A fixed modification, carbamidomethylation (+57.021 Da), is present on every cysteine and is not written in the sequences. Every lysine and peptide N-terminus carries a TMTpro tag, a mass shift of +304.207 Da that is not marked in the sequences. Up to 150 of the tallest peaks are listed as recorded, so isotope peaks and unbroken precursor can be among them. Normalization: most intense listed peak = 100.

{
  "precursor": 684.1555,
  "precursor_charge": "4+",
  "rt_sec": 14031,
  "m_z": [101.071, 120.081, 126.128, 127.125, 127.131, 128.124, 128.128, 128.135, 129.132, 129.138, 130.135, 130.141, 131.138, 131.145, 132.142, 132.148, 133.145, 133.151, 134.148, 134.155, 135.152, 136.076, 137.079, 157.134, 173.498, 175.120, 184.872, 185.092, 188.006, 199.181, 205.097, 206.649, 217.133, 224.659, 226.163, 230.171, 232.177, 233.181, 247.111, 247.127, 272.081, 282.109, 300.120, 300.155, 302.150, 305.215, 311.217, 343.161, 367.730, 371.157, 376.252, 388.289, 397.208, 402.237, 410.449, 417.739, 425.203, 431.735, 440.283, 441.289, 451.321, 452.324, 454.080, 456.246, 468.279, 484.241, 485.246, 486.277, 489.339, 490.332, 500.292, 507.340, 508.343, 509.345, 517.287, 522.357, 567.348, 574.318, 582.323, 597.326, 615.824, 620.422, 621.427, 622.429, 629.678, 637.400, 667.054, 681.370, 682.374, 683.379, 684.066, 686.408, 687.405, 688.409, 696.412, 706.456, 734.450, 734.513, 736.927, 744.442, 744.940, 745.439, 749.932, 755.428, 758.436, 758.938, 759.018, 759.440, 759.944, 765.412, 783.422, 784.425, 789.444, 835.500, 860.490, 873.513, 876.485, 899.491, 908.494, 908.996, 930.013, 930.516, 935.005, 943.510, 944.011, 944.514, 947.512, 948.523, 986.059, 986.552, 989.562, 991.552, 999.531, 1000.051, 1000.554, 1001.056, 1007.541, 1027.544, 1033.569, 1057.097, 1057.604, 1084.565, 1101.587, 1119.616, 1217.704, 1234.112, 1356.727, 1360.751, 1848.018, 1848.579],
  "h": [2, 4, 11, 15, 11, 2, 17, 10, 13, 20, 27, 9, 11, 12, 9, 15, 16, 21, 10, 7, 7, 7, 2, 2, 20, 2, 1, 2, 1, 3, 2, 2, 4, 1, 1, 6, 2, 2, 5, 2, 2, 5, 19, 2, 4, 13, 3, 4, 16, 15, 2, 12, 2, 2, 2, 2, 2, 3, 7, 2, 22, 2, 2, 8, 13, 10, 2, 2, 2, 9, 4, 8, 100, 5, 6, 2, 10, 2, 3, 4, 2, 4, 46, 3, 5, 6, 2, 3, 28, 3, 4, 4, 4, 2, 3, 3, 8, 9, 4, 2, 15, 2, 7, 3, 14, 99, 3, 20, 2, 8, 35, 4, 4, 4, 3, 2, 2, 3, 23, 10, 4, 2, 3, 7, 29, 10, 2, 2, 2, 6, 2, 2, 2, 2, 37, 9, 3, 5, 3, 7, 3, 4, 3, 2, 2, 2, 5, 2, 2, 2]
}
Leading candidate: YVDTPFGKPSDALILGK
Estimated confidence: very strong, 99%
Mods: only the fixed ones
Calculated mass: 2732.5934 Da
Mass error: -0.2 ppm
Matched intensity: 76%
Bonds covered: 13 of 16
Ions assigned:
y2: 508.343
b8²⁺: 758.938
y3: 621.427
b13²⁺: 1000.554
b4: 783.422
b12²⁺: 944.011
b3: 682.374
reporter ion: 130.135
b11²⁺: 908.494
y1: 451.321
reporter ion: 133.151
reporter ion: 129.138
b8²⁺ M+1: 759.440
internal-PSD: 300.120
reporter ion: 128.128
reporter ion: 133.145
internal-PSDA: 371.157
reporter ion: 132.148
reporter ion: 127.125
tag ion: 305.215
reporter ion: 129.132
b1: 468.279
reporter ion: 131.145
reporter ion: 127.131
reporter ion: 126.128
reporter ion: 131.138
b2: 567.348
reporter ion: 134.148
b11²⁺ M+1: 908.996
b12²⁺ M+1: 944.514
reporter ion: 128.135
internal-PSDAL: 484.241
reporter ion: 132.142
y4: 734.513
reporter ion: 130.141
b13²⁺ M+1: 1001.056
y2-H2O: 490.332
internal-PFGK: 734.450
b4-H2O: 765.412
b8-H2O²⁺: 749.932
reporter ion: 135.152
a1: 440.283
imm(Y): 136.076
b14²⁺: 1057.097
reporter ion: 134.155
internal-FGK: 637.400
y2 M+1: 509.345
internal-PSD-H2O: 282.109
b6: 1027.544
b4 M+1: 784.425
b7: 1084.565
imm(F): 120.081
internal-PSDALI: 597.326
internal-PFG: 302.150
b12-H2O²⁺: 935.005
b14²⁺ M+1: 1057.604
b11-H2O²⁺: 899.491
b3 M+1: 683.379
a4: 755.428
y3 M+1: 622.429
y3²⁺: 311.217
b13-H2O²⁺: 991.552
b8²⁺ M+2: 759.944
imm(Y) M+1: 137.079
internal-DAL: 300.155
a1 M+1: 441.289
internal-PS: 185.092
internal-PSDAL M+1: 485.246
y1 M+1: 452.324
reporter ion: 128.124
internal-FG: 205.097
y1²⁺: 226.163

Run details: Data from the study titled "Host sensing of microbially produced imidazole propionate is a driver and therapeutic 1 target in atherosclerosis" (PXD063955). Species sampled: Mus musculus. Digest: trypsin. Spectra from Orbitrap Fusion, fragmentation method HCD.